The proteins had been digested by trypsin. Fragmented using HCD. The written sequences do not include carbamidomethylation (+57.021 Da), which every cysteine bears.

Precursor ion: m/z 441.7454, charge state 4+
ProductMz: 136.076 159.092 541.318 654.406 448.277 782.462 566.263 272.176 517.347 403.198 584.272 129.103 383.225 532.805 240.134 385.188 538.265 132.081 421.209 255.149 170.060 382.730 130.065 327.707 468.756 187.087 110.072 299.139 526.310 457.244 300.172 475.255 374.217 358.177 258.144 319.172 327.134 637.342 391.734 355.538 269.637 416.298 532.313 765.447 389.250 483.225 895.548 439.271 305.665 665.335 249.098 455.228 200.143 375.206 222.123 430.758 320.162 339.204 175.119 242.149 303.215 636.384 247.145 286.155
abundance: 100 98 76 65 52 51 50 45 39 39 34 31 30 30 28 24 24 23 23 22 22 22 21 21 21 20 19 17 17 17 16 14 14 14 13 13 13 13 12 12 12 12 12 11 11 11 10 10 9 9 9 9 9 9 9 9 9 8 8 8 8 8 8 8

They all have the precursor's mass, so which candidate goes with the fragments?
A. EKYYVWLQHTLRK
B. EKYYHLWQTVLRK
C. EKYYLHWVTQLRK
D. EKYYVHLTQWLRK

Choice A, EKYYVWLQHTLRK. Match counts for b and y ions: 13 for A, 5 for B, 5 for C and 6 for D.

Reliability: high, 99%
Annotated peaks: 110.072 [imm H]; 129.103 [y1-H2O]; 136.076 [imm Y]; 159.092 [imm W]; 240.134 [b2-H2O]; 242.149 [int LQ]; 258.144 [b2]; 272.176 [int WL-CO]; 286.155 [int VW]; 299.139 [int YY-CO]; 300.172 [int WL]; 303.215 [y2]; 327.134 [int YY]; 327.707 [y5(2+)]; 382.730 [y6-H2O(2+)]; 383.225 [y6-NH3(2+)]; 391.734 [y6(2+)]; 403.198 [b3-H2O]; 416.298 [y3]; 421.209 [b3]; 439.271 [y7-H2O(2+)]; 448.277 [y7(2+)]; 455.228 [int KYY]; 517.347 [y4]; 532.313 [y8-H2O(2+)]; 532.805 [y8-NH3(2+)]; 541.318 [y8(2+)]; 566.263 [b4-H2O]; 584.272 [b4]; 654.406 [y5]; 665.335 [b5-H2O]; 782.462 [y6]; 895.548 [y7]